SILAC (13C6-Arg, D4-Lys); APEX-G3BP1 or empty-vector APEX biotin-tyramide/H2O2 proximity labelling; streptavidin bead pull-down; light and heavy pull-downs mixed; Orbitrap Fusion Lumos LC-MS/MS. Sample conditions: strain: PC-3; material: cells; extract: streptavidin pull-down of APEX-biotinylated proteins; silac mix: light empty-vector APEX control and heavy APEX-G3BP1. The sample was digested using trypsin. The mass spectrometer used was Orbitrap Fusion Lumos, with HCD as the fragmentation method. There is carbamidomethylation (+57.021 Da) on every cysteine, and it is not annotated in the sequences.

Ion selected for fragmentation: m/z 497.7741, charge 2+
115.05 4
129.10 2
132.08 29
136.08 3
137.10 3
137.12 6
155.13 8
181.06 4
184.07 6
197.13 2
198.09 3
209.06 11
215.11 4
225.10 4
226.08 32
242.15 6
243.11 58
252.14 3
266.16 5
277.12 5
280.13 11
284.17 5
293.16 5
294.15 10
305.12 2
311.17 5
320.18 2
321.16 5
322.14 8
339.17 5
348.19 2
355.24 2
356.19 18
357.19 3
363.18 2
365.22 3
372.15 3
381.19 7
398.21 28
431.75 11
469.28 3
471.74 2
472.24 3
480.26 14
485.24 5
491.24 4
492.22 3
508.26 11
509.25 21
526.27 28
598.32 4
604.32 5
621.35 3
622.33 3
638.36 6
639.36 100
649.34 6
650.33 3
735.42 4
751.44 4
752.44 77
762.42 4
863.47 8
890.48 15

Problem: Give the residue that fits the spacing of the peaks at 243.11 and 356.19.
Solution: The spacing comes out at 113.08. That corresponds to leucine or isoleucine (L/I), residue mass 113.08.

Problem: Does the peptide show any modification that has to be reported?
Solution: Yes, as follows: a heavy SILAC label on K8.

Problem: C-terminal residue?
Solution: Lysine, symbol K.

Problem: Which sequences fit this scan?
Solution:
  NQILQNEK(+8.01): near certain

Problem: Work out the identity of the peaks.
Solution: 137.12: y1-18, 155.13: y1, 215.11: a2, 225.10: b2-18, 226.08: b2-17, 242.15: internal QI, 243.11: b2, 266.16: y2-18, 284.17: y2, 320.18: y5(2+), 339.17: b3-17, 355.24: internal QIL, 356.19: b3, 372.15: internal QNE, 381.19: y3-17, 398.21: y3, 431.75: y7-18(2+), 469.28: b4, 485.24: internal LQNE, 508.26: y4-18, 509.25: y4-17, 526.27: y4, 621.35: y5-18, 622.33: y5-17, 639.36: y5, 735.42: y6-17, 752.44: y6, 863.47: y7-17

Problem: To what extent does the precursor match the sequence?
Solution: The calculated m/z equals 497.7740; accordingly, the error equals +0.2 ppm.

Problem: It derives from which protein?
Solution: Myosin-10 (MYH10, P35580), residues 938 to 945.

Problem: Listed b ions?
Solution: b2, b3 and b4.